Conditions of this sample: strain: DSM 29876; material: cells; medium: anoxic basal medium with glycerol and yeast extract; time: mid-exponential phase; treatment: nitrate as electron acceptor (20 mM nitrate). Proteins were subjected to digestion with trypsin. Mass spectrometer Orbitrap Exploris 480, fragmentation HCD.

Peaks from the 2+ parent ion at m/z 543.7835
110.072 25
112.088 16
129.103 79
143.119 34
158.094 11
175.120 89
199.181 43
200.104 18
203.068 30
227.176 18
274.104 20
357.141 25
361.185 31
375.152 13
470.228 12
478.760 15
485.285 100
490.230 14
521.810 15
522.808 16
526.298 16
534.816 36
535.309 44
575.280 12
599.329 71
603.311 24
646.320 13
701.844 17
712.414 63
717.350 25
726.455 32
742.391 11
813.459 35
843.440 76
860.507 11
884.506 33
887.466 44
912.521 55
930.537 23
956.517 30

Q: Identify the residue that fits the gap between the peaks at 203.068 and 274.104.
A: It works out to 71.036, which fits alanine (A) (residue mass 71.037).

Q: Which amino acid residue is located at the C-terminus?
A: R, that is, arginine.

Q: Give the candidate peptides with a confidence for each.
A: {"SDATLNPGGVR": 0.99}

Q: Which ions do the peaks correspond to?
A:
485.285: y5
175.120: y1
599.329: y6
712.414: y7
813.459: y8
884.506: y9
203.068: b2
357.141: b4-H2O
274.104: b3
112.088: immonium R-NH3
375.152: b4
470.228: b5-H2O
158.094: y1-NH3

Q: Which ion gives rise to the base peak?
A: mz=485.285; ion=y5; description=the last 5 residues (PGGVR), charge 1+

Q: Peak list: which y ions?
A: y1, y5, y6, y7, y8 and y9.